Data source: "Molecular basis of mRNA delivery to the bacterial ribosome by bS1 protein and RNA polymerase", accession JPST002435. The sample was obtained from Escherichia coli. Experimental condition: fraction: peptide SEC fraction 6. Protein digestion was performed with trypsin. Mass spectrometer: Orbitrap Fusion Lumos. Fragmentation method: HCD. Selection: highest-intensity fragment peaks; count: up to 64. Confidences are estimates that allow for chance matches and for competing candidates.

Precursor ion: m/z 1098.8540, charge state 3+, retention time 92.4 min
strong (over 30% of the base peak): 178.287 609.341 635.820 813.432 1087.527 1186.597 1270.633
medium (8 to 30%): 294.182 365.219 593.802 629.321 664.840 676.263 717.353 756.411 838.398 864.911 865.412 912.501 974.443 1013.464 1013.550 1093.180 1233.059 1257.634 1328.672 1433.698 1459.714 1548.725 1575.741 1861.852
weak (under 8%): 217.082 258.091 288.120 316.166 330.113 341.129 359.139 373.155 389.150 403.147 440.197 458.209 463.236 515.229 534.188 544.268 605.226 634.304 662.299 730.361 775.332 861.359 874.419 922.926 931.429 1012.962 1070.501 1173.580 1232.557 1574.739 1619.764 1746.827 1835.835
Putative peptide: C(pyrocam)TKPGGYNLIVAAMDTADYPC(cam)TVGFPFAFK
How sure: moderate, 70%
Measured neutral mass: 3293.540 Da
Ions assigned:
- 294.182: y2+
- 365.219: y3+
- 609.341: y5+
- 756.411: y6+
- 813.432: y7+
- 912.501: y8+
- 1013.550: y9+
- 1173.580: y10+
- 1270.633: y11+
- 635.820: y11++
- 1433.698: y12+
- 717.353: y12++
- 1548.725: y13+
- 1619.764: y14+
- 1835.835: y16+
- 373.155: b3+
- 861.359: b8+
- 974.443: b9+
- 1087.527: b10+
- 544.268: b10++
- 1186.597: b11+
- 593.802: b11++
- 1257.634: b12+
- 629.321: b12++
- 1328.672: b13+
- 664.840: b13++
- 1459.714: b14+
- 730.361: b14++
- 1574.739: b15+
- 838.398: b16++
- 1746.827: b17+
- 1861.852: b18+
- 931.429: b18++
- 1012.962: b19++
- 1070.501: b10-NH3+
- 864.911: b17-H2O++
- 1232.557: b23-H2O++
- 1233.059: b23-NH3++
- 1093.180: p-NH3+++
- 217.082: DT internal
- 258.091: PC(cam) internal
- 288.120: DTA internal
- 316.166: PFA internal
- 341.129: PC(cam)T-H2O internal
- 359.139: PC(cam)T internal
- 389.150: AAMD internal
- 403.147: DTAD internal
- 458.209: PC(cam)TV internal
- 463.236: FPFA internal
- 515.229: PC(cam)TVG internal
- 662.299: PC(cam)TVGF internal
- 865.412: b17-H2O++ M+1
- 1013.464: b19++ M+1
- 1575.741: b15+ M+1